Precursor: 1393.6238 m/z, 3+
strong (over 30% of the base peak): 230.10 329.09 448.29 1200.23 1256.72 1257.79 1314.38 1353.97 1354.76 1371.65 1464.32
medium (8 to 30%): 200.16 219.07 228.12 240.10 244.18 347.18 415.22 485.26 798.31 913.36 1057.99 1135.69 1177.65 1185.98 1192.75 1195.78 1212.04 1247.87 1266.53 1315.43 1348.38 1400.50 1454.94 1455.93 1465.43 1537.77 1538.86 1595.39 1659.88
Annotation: 219.07 -> y2 | 347.18 -> y3 | 415.22 -> b3 | 448.29 -> y4 | 798.31 -> b7 | 913.36 -> b8 | 1135.69 -> b21^2 | 1192.75 -> b32^3 | 1200.23 -> b22^2 | 1247.87 -> b23-18^2 or b23-17^2 | 1256.72 -> b23^2 | 1314.38 -> b24^2 | 1353.97 -> b37^3 | 1400.50 -> b26^2 | 1464.32 -> b27^2 | 1537.77 -> b28^2 | 1595.39 -> b29^2
Interpretation: EERPAQSDSFSGFSSSDSVLRELDDGQFDQEEGVTQVT
Assignment confidence: highly likely
Modified residues: none; Chemical formula: C174H264N48O72; Theoretical neutral mass: 4177.8472 Da; Mass error: +0.6 ppm; Explained intensity: 45%; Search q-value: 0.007; From protein: Raftlin-2 (Rftn2, Q8CHX7); Species: Mus musculus; Observed mass: 4177.850 Da; Residues the ladder does not order: E1-R3, P4-S7, S9-R21, D25-G26, Q30-E32, G33-V34

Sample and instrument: Sample source (organism): Mus musculus. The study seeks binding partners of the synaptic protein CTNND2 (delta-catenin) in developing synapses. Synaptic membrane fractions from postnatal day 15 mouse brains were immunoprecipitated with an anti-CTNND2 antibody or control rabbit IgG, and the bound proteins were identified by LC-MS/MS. Conditions of this sample: strain: Swiss; material: brain synaptic membrane fraction; time: postnatal day 15. Digestion of the proteins employed trypsin. Setup: Orbitrap Fusion, HCD. Expect fragment mass errors of up to 0.5 m/z.